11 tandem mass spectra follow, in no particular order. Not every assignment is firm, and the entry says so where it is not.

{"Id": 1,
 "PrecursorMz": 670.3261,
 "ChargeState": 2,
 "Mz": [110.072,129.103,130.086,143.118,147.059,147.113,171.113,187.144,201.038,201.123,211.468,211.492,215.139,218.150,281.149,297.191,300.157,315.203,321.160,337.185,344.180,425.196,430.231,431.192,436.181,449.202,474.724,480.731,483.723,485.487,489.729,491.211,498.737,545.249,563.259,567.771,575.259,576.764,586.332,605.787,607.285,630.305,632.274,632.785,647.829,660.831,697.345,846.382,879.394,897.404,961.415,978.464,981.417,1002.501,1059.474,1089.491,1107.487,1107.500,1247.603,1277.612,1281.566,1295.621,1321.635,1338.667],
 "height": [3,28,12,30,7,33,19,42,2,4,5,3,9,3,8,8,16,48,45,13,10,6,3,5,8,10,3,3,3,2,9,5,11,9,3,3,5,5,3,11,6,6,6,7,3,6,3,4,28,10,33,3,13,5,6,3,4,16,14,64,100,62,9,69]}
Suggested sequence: TIEVSAERDPAK plus an aluminium ion in place of three protons (+23.958 Da), site not determined
Chance of being right: 90%
Ion assignments: 147.113 y(1) | 218.150 y(2) | 315.203 y(3) | 430.231 y(4) | 586.332 y(5) | 897.404 y(8) | 449.202 y(8)++ | 498.737 y(9)++ | 563.259 y(10)++ | 215.139 b(2) | 344.180 b(3) | 129.103 y(1)-H2O | 130.086 y(1)-NH3 | 201.123 y(2)-NH3 | 297.191 y(3)-H2O | 879.394 y(8)-H2O | 978.464 y(9)-H2O | 489.729 y(9)-H2O++ | 1107.500 y(10)-H2O | 187.144 a(2)

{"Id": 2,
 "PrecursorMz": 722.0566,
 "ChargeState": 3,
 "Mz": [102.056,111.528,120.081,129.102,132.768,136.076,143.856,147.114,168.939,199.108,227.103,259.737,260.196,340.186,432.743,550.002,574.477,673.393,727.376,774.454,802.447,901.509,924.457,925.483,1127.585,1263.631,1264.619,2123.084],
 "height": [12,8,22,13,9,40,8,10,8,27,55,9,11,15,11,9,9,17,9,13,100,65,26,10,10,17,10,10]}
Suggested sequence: RLFE[Methyl]IEVPEIYDGTVELK
Chance of being right: 20%
Alternative assignments: R[Methyl]LFEIEVPEIYDGTVELK (15%)
The fragments leave the site open.
Ion assignments (best match): 147.114 y(1) | 260.196 y(2) | 924.457 y(8) | 1263.631 y(11) | 673.393 b(5) | 802.447 b(6) | 901.509 b(7) | 1127.585 b(9) | 129.102 y(1)-H2O | 199.108 PE-CO internal | 227.103 PE internal | 340.186 PEI internal | 102.056 immonium E | 120.081 immonium F | 136.076 immonium Y

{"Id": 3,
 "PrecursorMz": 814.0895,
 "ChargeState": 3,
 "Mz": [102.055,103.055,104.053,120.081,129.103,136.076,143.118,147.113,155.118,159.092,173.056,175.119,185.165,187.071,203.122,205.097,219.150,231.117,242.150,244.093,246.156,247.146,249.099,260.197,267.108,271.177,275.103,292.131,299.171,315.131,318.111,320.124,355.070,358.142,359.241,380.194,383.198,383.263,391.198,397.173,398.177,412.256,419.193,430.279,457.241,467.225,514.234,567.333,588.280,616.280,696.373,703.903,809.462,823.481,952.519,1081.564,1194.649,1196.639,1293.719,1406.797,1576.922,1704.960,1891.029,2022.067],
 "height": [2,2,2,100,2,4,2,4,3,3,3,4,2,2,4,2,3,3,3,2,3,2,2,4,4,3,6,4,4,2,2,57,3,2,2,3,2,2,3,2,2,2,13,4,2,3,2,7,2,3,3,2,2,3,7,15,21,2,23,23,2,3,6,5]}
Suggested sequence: DGFVMGEGAGIIVLEE[Methyl]LEHALAR
Chance of being right: 80%
Alternative assignments: DGFVMGEGAGIIVLEELE[Methyl]HALAR (5%)
The fragments leave the site open.
Ion assignments (best match): 175.119 y(1) | 246.156 y(2) | 359.241 y(3) | 430.279 y(4) | 567.333 y(5) | 696.373 y(6) | 809.462 y(7) | 952.519 y(8) | 1081.564 y(9) | 1194.649 y(10) | 1293.719 y(11) | 1406.797 y(12) | 703.903 y(12)++ | 1576.922 y(14) | 1704.960 y(16) | 1891.029 y(18) | 2022.067 y(19) | 173.056 b(2) | 320.124 b(3) | 419.193 b(4) | 292.131 a(3) | 391.198 a(4) | 187.071 GE internal | 203.122 VM-CO internal | 205.097 GF internal | 219.150 FV-CO internal | 231.117 VM internal | 242.150 AGI internal | 244.093 GEG internal | 247.146 FV internal | 249.099 EH-H2O internal | 267.108 EH internal | 299.171 GAGI internal | 315.131 GEGA internal | 318.111 MGE internal | 380.194 LEH internal | 383.263 GIIV internal | 102.055 immonium E | 104.053 immonium M | 120.081 immonium F

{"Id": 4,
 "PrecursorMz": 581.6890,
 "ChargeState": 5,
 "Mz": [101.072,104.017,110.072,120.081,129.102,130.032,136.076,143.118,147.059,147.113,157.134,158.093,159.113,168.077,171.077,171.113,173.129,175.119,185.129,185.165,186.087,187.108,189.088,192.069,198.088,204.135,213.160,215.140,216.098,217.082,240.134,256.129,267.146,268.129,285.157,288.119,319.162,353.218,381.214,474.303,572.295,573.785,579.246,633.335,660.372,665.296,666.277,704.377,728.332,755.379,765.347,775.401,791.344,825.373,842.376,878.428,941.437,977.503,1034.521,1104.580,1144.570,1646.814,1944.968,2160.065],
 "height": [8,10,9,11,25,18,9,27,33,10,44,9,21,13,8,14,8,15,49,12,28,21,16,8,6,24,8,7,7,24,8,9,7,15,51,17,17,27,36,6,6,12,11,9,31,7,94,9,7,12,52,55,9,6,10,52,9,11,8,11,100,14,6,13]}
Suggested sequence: IAVSEAC[+71.0371]TNAVQHAYKEDKN[+0.9840]GEVSIR
Chance of being right: 90%
Ion assignments: 175.119 y(1) | 474.303 y(4) | 660.372 y(6) | 775.401 y(7) | 755.379 y(13)++ | 1646.814 y(14) | 1944.968 y(17) | 2160.065 y(19) | 185.129 b(2) | 158.093 y(1)-NH3 | 353.218 b(4)-H2O | 157.134 a(2) | 285.157 NAV internal | 288.119 SEA internal | 101.072 immonium Q | 110.072 immonium H | 136.076 immonium Y

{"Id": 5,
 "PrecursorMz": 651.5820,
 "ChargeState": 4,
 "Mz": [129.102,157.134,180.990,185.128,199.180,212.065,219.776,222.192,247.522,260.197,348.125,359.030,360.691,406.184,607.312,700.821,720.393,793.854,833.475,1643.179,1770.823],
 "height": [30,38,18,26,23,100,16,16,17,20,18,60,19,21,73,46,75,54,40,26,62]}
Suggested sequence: TEEERFHE[Methyl]TLNEGLAILSEMIK
Chance of being right: 10%
Alternative assignments: TE[Methyl]EERFHETLNEGLAILSEMIK (10%); TEE[Methyl]ERFHETLNEGLAILSEMIK (10%); TEEE[Methyl]RFHETLNEGLAILSEMIK (10%)
The fragments leave the site open.
Ion assignments (best match): 260.197 y(2) | 607.312 y(5) | 720.393 y(6) | 833.475 y(7) | 700.821 b(11)++ | 793.854 b(13)++ | 1770.823 b(15) | 129.102 y(1)-H2O | 157.134 LA-CO internal | 185.128 LA internal

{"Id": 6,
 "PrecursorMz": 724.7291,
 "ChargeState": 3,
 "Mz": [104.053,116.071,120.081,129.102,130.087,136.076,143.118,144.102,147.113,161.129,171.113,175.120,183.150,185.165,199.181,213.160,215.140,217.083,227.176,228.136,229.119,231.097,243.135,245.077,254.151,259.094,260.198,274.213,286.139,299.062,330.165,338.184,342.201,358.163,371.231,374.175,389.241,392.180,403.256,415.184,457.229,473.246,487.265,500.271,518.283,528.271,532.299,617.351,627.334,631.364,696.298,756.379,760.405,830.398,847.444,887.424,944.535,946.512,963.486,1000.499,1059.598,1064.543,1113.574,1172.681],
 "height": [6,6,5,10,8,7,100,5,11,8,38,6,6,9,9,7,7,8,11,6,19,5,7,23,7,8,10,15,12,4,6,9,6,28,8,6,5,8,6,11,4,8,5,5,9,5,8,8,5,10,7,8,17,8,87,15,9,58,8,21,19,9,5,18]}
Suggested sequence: GIDELVEMILLVSE[Methyl]VEELK
Chance of being right: 80%
Alternative assignments: GIDELVEMILLVSEVE[Methyl]ELK (5%)
The fragments leave the site open.
Ion assignments (best match): 147.113 y(1) | 260.198 y(2) | 389.241 y(3) | 518.283 y(4) | 617.351 y(5) | 760.405 y(6) | 847.444 y(7) | 946.512 y(8) | 1059.598 y(9) | 1172.681 y(10) | 171.113 b(2) | 286.139 b(3) | 415.184 b(4) | 528.271 b(5) | 627.334 b(6) | 756.379 b(7) | 887.424 b(8) | 1000.499 b(9) | 129.102 y(1)-H2O | 130.087 y(1)-NH3 | 371.231 y(3)-H2O | 500.271 y(4)-H2O | 143.118 a(2) | 185.165 LV-CO internal | 199.181 IL-CO internal | 213.160 LV internal | 215.140 EL-CO internal | 217.083 DE-CO internal | 227.176 IL internal | 229.119 ID internal | 231.097 SE[Methyl] internal | 243.135 EL internal | 245.077 DE internal | 259.094 EE internal | 330.165 VSE[Methyl] internal | 342.201 ELV internal | 358.163 IDE internal | 374.175 EMI internal | 457.229 DELV internal | 473.246 LVEM internal | 104.053 immonium M

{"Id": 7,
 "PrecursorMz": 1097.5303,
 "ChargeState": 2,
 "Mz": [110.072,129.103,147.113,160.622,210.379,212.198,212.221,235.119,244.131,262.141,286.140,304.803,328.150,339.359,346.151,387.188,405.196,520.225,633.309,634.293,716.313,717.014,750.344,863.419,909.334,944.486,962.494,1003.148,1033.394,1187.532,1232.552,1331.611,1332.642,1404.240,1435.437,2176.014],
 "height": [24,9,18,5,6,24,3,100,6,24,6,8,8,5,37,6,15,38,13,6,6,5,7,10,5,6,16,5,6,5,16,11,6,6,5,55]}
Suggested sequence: HPETGEVLVNENELIDE[Methyl]DK
Chance of being right: 90%
Ion assignments: 147.113 y(1) | 262.141 y(2) | 405.196 y(3) | 520.225 y(4) | 633.309 y(5) | 1232.552 y(10) | 1331.611 y(11) | 235.119 b(2) | 750.344 b(7) | 863.419 b(8) | 962.494 b(9) | 129.103 y(1)-H2O | 244.131 y(2)-H2O | 387.188 y(3)-H2O | 346.151 b(3)-H2O | 944.486 b(9)-H2O | 716.313 b(13)-NH3++ | 286.140 GEV internal | 328.150 PET internal | 110.072 immonium H

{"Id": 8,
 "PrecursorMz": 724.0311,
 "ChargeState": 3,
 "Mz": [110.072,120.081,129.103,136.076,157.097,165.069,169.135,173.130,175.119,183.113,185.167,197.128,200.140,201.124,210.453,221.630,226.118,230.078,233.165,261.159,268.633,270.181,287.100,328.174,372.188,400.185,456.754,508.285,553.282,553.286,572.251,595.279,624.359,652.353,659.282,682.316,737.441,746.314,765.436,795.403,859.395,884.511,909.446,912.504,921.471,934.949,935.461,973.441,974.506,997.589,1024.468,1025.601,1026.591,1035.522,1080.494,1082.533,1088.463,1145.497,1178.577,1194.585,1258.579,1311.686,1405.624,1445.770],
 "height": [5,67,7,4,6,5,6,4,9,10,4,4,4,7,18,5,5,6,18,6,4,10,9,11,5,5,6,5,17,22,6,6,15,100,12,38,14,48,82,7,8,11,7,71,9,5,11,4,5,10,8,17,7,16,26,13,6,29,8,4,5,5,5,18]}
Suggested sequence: RGNPQVIFIGN[Deamidated]NISSSYM[Oxidation]R
Chance of being right: 70%
Alternative assignments: RGNPQVIFIGNN[Deamidated]ISSSYM[Oxidation]R (25%)
The fragments leave the site open.
Ion assignments (best match): 175.119 y(1) | 572.251 y(4) | 659.282 y(5) | 746.314 y(6) | 859.395 y(7) | 973.441 y(8) | 1088.463 y(9) | 1145.497 y(10) | 1258.579 y(11) | 328.174 b(3) | 553.286 b(5) | 652.353 b(6) | 765.436 b(7) | 912.504 b(8) | 456.754 b(8)++ | 1025.601 b(9) | 1311.686 b(12) | 682.316 y(6)-CH4SO | 795.403 y(7)-CH4SO | 909.446 y(8)-CH4SO | 1024.468 y(9)-CH4SO | 268.633 b(5)-NH3++ | 624.359 a(6) | 737.441 a(7) | 884.511 a(8) | 997.589 a(9) | 173.130 IS-CO internal | 183.113 IS-H2O internal | 201.124 IS internal | 226.118 PQ internal | 230.078 N[Deamidated]N internal | 233.165 IF-CO internal | 261.159 IF internal | 287.100 GN[Deamidated]N internal | 400.185 IGN[Deamidated]N internal | 120.081 immonium F | 136.076 immonium Y

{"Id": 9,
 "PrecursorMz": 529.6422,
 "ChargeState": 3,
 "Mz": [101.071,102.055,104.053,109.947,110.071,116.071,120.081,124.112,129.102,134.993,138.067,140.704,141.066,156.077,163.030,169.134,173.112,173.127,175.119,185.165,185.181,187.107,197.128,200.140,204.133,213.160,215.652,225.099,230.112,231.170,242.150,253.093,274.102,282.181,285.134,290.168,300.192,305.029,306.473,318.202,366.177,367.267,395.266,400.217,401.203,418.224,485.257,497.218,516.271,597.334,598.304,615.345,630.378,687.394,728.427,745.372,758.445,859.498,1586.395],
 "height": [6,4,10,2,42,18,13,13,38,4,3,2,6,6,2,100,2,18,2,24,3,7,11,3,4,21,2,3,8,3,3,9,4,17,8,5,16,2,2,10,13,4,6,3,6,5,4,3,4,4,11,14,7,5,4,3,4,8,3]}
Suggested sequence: KTAGASVLTQLVQE[Methyl]K
Chance of being right: 40%
Ion assignments: 290.168 y(2) | 418.224 y(3) | 630.378 y(5) | 758.445 y(6) | 859.498 y(7) | 516.271 b(6) | 615.345 b(7) | 728.427 b(8) | 129.102 y(1)-H2O | 400.217 y(3)-H2O | 401.203 y(3)-NH3 | 597.334 b(7)-H2O | 598.304 b(7)-NH3 | 101.071 immonium Q

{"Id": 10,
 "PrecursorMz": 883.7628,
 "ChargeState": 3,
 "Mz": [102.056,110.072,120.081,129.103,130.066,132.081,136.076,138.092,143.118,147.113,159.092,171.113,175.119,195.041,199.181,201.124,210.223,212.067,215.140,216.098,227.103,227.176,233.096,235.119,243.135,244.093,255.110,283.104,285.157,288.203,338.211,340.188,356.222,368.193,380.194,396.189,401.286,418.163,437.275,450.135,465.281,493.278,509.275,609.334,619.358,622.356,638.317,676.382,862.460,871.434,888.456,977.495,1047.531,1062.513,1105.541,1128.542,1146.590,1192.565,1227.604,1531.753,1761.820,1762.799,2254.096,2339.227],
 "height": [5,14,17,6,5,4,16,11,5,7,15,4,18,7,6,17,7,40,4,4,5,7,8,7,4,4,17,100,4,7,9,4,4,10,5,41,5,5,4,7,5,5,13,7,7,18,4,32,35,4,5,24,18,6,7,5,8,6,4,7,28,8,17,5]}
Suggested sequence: N[Ammonia-loss]NAILELHPGAGGTESQDWGSMLLR
Chance of being right: 35%
Alternative assignments: NN[Ammonia-loss]AILELHPGAGGTESQDWGSMLLR (35%)
The fragments leave the site open.
Ion assignments (best match): 175.119 y(1) | 288.203 y(2) | 401.286 y(3) | 619.358 y(5) | 676.382 y(6) | 862.460 y(7) | 977.495 y(8) | 1105.541 y(9) | 1192.565 y(10) | 1761.820 y(17) | 2254.096 y(21) | 212.067 b(2) | 283.104 b(3) | 396.189 b(4) | 509.275 b(5) | 638.317 b(6) | 888.456 b(8) | 1227.604 b(13) | 195.041 b(2)-NH3 | 871.434 b(8)-NH3 | 255.110 a(3) | 368.193 a(4) | 199.181 IL-CO internal | 215.140 LE-CO internal | 216.098 SQ internal | 227.176 IL internal | 235.119 HP internal | 243.135 LE internal | 244.093 QD internal | 380.194 ELH internal | 493.278 LELH internal | 102.056 immonium E | 110.072 immonium H | 159.092 immonium W

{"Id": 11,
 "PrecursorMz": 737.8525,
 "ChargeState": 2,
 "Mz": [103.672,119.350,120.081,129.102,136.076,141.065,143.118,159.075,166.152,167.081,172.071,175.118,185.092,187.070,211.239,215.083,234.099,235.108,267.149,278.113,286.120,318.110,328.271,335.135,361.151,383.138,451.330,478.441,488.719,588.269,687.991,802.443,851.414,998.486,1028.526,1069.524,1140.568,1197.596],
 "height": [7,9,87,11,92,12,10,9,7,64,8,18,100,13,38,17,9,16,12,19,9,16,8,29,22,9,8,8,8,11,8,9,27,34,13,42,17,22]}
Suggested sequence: unknown

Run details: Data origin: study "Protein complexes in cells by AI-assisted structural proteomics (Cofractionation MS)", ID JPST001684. Species of origin: Bacillus subtilis subsp. subtilis str. 168. Digestion: trypsin. The mass spectrometer used for acquisition was Q Exactive.